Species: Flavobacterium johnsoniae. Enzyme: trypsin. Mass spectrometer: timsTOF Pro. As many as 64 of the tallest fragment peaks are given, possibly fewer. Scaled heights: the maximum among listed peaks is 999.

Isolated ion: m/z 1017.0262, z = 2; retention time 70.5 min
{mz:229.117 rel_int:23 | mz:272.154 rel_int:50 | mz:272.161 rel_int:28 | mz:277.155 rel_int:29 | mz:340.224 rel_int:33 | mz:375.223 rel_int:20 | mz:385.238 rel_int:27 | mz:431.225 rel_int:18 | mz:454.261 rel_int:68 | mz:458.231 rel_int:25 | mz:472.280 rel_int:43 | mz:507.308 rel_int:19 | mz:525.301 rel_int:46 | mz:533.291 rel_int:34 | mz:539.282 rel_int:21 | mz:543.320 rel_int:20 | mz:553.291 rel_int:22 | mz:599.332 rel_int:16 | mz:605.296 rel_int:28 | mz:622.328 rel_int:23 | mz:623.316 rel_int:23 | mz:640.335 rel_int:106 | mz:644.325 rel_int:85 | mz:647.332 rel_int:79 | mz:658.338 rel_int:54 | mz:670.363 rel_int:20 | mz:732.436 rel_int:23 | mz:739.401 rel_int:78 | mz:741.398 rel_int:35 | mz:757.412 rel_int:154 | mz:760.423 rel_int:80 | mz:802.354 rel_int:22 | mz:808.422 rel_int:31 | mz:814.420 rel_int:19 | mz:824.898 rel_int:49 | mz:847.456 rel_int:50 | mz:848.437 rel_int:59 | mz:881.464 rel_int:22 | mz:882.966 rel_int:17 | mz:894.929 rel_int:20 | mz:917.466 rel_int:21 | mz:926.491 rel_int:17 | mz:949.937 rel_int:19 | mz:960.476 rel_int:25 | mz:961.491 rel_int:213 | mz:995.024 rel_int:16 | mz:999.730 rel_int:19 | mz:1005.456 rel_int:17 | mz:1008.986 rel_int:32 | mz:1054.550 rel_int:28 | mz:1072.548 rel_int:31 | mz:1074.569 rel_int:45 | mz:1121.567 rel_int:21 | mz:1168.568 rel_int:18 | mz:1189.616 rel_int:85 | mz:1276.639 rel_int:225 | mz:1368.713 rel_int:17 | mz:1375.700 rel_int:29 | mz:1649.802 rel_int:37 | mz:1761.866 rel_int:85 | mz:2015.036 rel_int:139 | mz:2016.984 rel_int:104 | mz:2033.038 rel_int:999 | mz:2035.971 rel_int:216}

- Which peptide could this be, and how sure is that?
  1) SLALSADVSDINSINSAVEK 99%

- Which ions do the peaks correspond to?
  375.223: y3 | 533.291: y5 | 647.332: y6 | 760.423: y7 | 847.456: y8 | 961.491: y9 | 1074.569: y10 | 1189.616: y11 | 1276.639: y12 | 1375.700: y13 | 824.898: y16++ | 1761.866: y17 | 881.464: y17++ | 272.161: b3 | 385.238: b4 | 472.280: b5 | 543.320: b6 | 658.338: b7 | 757.412: b8 | 1072.548: b11 | 454.261: b5-H2O | 525.301: b6-H2O | 640.335: b7-H2O | 739.401: b8-H2O | 1054.550: b11-H2O | 1168.568: b12-H2O | 1368.713: b14-H2O | 2033.038: parent | 229.117: DI internal

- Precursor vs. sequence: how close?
  With a calculated m/z of 1017.0235, the error comes to +2.7 ppm.

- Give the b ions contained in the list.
  b3, b4, b5, b6, b7, b8 and b11.

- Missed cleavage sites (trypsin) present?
  None present.

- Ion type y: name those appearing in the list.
  y3, y5, y6, y7, y8, y9, y10, y11, y12, y13, y16 and y17.